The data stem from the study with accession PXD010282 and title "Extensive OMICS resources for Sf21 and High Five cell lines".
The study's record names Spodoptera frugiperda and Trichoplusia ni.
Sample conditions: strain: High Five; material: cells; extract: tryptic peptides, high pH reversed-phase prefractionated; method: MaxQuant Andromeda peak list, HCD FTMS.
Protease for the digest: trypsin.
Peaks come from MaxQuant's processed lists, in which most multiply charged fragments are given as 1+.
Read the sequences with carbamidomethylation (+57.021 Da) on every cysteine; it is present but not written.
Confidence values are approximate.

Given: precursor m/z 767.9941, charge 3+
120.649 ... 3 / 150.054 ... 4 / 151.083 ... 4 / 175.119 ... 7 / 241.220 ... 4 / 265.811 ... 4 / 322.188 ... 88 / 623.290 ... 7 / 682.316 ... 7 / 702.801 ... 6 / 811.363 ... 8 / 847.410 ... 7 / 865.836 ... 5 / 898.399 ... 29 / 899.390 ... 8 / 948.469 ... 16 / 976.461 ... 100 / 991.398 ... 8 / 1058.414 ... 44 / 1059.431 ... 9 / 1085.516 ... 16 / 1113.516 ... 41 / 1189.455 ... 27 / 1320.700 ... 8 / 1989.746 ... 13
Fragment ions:
175.119  y1
322.188  y2
682.316  y6
702.801  b11^2+
811.363  y7
847.410  b7
898.399  y8
948.469  a8
976.461  b8
1058.414  y9
1085.516  a9
1113.516  b9
1189.455  y10
Plausible peptides:
1. MYDRPLAEHMCSETSGDFR - 0.99
Elemental formula: C95H144N28O33S3
Mass error: -0.3 ppm
Explained intensity: 84%
Cleavages seen: 9 of 18
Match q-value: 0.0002
Residues whose order the peaks leave open: M1-A7, T14-D17